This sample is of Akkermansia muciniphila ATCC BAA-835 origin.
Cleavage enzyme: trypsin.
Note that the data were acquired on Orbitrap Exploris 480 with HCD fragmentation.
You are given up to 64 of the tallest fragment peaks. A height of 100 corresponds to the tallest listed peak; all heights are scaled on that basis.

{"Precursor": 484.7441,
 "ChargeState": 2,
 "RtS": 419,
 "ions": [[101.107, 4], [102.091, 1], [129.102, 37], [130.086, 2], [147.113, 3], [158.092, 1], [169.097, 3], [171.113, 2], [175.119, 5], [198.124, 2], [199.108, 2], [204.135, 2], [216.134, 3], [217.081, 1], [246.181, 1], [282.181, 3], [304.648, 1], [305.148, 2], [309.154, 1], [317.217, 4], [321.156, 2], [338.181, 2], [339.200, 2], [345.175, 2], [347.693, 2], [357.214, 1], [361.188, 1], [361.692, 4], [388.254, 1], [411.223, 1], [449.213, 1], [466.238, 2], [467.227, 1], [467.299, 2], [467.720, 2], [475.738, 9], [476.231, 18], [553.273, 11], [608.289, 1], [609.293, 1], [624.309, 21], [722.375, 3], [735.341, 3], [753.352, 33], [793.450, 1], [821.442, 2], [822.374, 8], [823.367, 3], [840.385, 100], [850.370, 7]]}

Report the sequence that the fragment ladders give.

With m/z 484.7441 and charge 2+, the precursor has a neutral mass of 967.474 Da.

y series, C-terminal end first, starting from the mass of water plus a proton (19.018):
y1 175.119: +156.101 = R
y2 338.181: +163.062 = Y
y3 466.238: +128.057 = Q
y4 553.273: +87.035 = S
y5 624.309: +71.036 = A
y6 753.352: +129.043 = E
y7 840.385: +87.033 = S
The whole peptide (MH+) lies 128.10 above the last y ion, matching K

b series, read from the N-terminus, starting from a proton (1.007):
b2 216.134: +215.127 = a gap (could be K + S, in either order)
b3 345.175: +129.041 = E

The matched peptide reads KSEASQYR and has a calculated mass of 967.472 Da.

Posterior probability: 99%
Peak assignments:
175.12	y1
338.18	y2
466.24	y3
553.27	y4
624.31	y5
753.35	y6
840.39	y7
216.13	b2
345.18	b3
158.09	y1-NH3
321.16	y2-NH3
449.21	y3-NH3
735.34	y6-H2O
822.37	y7-H2O
198.12	b2-H2O
199.11	b2-NH3
101.11	a1
475.74	precursor-H2O²⁺
476.23	precursor-NH3²⁺
217.08	int SE